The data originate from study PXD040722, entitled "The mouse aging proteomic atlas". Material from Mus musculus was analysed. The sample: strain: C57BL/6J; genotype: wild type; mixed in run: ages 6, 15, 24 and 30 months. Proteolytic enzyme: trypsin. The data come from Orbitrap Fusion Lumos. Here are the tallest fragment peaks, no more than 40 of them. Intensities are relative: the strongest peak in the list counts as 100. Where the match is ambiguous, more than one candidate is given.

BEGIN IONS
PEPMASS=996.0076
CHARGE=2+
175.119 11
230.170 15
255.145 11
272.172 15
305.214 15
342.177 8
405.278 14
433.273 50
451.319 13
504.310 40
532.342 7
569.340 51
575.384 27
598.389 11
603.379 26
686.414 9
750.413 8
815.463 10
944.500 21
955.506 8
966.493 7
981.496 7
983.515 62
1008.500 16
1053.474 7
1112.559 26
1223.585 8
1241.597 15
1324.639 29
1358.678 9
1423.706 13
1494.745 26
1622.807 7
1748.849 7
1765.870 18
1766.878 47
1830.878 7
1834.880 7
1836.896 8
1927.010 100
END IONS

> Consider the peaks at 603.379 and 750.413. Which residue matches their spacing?
The spacing comes out at 147.034. That corresponds to methionine (M) with oxidation, residue mass 147.035.

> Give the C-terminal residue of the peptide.
Arginine (R).

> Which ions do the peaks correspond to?
175.119 = y1, 272.172 = y2, 569.340 = y5, 983.515 = y9, 1112.559 = y10, 1241.597 = y11, 433.273 = b1, 504.310 = b2, 603.379 = b3, 750.413 = b4, 1008.500 = b6, 255.145 = y2-NH3, 342.177 = y3-NH3, 966.493 = y9-NH3, 1223.585 = y11-H2O, 1324.639 = y12-CH4SO, 1423.706 = y13-CH4SO, 1494.745 = y14-CH4SO, 686.414 = b4-CH4SO, 815.463 = b5-CH4SO, 944.500 = b6-CH4SO, 1358.678 = b10-CH4SO, 405.278 = a1, 575.384 = a3, 305.214 = cleaved tag

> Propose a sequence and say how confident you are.
1. [+304.2071]-QAVM[+15.9949]EEPSTEPLSPR (prob. 0.99)